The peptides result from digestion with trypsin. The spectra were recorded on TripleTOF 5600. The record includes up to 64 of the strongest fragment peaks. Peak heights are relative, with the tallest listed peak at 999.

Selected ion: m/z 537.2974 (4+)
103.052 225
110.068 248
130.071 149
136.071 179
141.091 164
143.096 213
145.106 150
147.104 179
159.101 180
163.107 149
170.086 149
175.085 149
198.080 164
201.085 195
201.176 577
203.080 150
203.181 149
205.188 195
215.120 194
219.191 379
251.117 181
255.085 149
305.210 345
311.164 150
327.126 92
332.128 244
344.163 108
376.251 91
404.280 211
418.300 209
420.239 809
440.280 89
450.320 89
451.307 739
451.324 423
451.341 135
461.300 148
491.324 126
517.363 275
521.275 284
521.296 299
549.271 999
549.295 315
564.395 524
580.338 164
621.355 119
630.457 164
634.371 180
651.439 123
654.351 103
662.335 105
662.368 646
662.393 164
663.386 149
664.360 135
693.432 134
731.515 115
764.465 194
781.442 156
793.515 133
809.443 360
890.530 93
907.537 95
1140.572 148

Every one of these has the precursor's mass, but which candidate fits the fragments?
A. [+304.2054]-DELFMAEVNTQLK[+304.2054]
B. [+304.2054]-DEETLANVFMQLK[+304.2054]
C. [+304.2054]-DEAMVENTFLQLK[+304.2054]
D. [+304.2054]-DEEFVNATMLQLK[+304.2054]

Answer: A

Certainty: 99%
Fragment ions: 332.128 = internal-MAE, 420.239 = b1, 451.324 = y1, 521.296 = a2, 549.295 = b2, 564.395 = y2, 634.371 = a3, 662.368 = b3, 781.442 = a4, 793.515 = y4, 809.443 = b4, 890.530 = y5-NH3, 907.537 = y5, 1140.572 = b7